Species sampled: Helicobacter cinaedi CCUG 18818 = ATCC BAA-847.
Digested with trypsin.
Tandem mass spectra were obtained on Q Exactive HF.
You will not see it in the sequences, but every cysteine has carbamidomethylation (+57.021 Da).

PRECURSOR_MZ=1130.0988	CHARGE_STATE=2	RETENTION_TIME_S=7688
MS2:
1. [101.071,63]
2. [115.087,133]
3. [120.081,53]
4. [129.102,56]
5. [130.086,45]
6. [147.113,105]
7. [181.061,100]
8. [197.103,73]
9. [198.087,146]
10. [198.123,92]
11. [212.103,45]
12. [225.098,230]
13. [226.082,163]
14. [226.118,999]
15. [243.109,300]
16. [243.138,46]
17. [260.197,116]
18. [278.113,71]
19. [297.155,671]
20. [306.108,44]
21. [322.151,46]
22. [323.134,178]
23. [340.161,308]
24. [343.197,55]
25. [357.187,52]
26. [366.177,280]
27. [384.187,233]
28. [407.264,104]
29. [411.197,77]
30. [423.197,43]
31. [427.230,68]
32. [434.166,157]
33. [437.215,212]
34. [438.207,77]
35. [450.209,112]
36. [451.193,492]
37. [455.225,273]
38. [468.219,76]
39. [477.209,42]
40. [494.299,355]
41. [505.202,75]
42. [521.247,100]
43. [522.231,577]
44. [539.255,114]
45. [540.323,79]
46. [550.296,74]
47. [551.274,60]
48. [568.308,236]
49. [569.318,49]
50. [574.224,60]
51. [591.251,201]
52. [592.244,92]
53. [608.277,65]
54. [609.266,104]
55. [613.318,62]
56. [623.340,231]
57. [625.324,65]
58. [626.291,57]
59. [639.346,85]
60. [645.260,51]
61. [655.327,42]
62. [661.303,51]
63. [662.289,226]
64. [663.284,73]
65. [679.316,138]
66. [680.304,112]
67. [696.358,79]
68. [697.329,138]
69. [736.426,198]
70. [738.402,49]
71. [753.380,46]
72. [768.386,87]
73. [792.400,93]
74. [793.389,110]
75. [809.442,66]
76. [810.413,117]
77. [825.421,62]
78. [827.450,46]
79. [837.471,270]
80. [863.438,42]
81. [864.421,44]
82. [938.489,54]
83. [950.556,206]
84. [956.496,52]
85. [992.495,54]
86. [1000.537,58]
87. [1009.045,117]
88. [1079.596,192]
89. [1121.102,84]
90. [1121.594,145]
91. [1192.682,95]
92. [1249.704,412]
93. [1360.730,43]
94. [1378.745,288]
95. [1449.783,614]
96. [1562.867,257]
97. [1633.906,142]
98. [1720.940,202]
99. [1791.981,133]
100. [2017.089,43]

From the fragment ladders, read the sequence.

For precursor m/z 1130.0988 and charge 2+: neutral mass 2258.183 Da.

y series, reading in from the C-terminus, initial value water plus a proton (19.018):
y1 147.113: +128.095 = K
y2 260.197: +113.084 = L/I
y3 407.264: +147.067 = F
y4 494.299: +87.035 = S
y5 623.340: +129.041 = E
y6 736.426: +113.086 = L/I
y7 837.471: +101.045 = T
y8 950.556: +113.085 = L/I
y9 1079.596: +129.040 = E
y10 1192.682: +113.086 = L/I
y11 1249.704: +57.022 = G
y12 1378.745: +129.041 = E
y13 1449.783: +71.038 = A
y14 1562.867: +113.084 = L/I
y15 1633.906: +71.039 = A
y16 1720.940: +87.034 = S
y17 1791.981: +71.041 = A
y19 2017.089: +225.108 = tentatively P + Q, order unknown
From the last y ion up to MH+: 242.10 = tentatively N + Q, order unknown

b series (read from the N-terminus; start 1.007, a proton):
b2 243.109: +242.102 = tentatively N + Q, order unknown
b3 340.161: +97.052 = P
b4 468.219: +128.058 = Q
b5 539.255: +71.036 = A
b6 626.291: +87.036 = S
b7 697.329: +71.038 = A
b8 810.413: +113.084 = L/I

From these steps alone: [gap 242.102]PQASALAEGLELTLESFLK. L = Leu or Ile.

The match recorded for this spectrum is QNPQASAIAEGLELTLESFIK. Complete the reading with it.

242.102 Da is QN, whose residues add up to 242.102.
Its calculated mass is 2258.179 Da, and the precursor gives 2258.183.

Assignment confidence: 0.99
Assignments:
226.12  int(PQ)
297.16  int(PQA)
1449.78  y13
522.23  b5-NH3
451.19  b4-NH3
1249.70  y11
494.30  y4
340.16  b3
243.11  b2
1378.75  y12
455.23  int(PQASA)
837.47  y7
1562.87  y14
568.31  int(PQASAI)
384.19  int(PQAS)
623.34  y5
225.10  b2-H2O
950.56  y8
1720.94  y16
736.43  y6
1079.60  y9
323.13  b3-NH3
226.08  b2-NH3
1121.59  prec-NH3^2
1633.91  y15
697.33  b7
679.32  b7-H2O
1791.98  y17
810.41  b8
1009.05  y19^2
260.20  y2
539.26  b5
680.30  b7-NH3
450.21  b4-H2O
793.39  b8-NH3
147.11  y1
609.27  b6-NH3
407.26  y3
521.25  b5-H2O
1192.68  y10
792.40  b8-H2O
198.12  int(PQ-CO)
1121.10  prec-H2O^2
411.20  int(NPQA)
468.22  b4
608.28  b6-H2O
101.07  a1
1000.54  y19-NH3^2
626.29  b6
129.10  y1-H2O
343.20  int(ASAI)
120.08  Imm-F
322.15  b3-H2O
212.10  int(NP)
130.09  y1-NH3
864.42  b9-NH3
1360.73  y12-H2O
2017.09  y19
863.44  b9-H2O